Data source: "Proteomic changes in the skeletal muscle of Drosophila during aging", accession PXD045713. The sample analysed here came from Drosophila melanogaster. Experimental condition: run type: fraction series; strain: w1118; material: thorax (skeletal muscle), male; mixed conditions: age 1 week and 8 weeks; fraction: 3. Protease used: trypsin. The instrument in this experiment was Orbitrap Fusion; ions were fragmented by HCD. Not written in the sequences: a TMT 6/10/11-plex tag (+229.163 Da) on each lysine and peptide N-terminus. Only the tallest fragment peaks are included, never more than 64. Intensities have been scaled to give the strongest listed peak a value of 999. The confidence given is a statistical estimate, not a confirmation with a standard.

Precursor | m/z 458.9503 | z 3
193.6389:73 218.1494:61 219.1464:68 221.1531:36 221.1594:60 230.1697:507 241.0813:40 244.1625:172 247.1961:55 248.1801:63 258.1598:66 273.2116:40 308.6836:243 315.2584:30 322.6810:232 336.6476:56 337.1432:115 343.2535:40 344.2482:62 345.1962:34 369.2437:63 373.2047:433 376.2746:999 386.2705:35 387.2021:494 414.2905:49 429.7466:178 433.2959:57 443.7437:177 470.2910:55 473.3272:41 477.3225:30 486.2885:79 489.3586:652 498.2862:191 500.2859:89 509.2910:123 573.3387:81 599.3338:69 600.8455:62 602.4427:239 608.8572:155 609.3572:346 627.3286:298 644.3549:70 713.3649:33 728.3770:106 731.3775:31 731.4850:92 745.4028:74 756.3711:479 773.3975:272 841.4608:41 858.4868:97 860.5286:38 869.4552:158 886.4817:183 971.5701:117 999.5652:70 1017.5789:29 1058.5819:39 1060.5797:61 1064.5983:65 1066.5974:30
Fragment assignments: y1 at 376.2746, y2 at 489.3586, y3 at 602.4427, y4 at 731.4850, y5 at 860.5286, b1 at 386.2705, b1++ at 193.6389, b2++ at 258.1598, b3 at 644.3549, b3++ at 322.6810, b4 at 773.3975, b4++ at 387.2021, b5 at 886.4817, b5++ at 443.7437, b6 at 999.5652, b6++ at 500.2859, b2-NH3 at 498.2862, b3-NH3 at 627.3286, b4-NH3 at 756.3711, b5-NH3 at 869.4552, a4 at 745.4028, a5 at 858.4868, a6 at 971.5701, tag ion at 230.1697
Matches:
#1 REEELIK | near certain, 99%
Modified residues: only the fixed ones
Elemental formula: C55[13C]8H109N13[15N]2O18
Mass error: +0.5 ppm
Matched intensity: 62%
Bonds covered: 6 of 6
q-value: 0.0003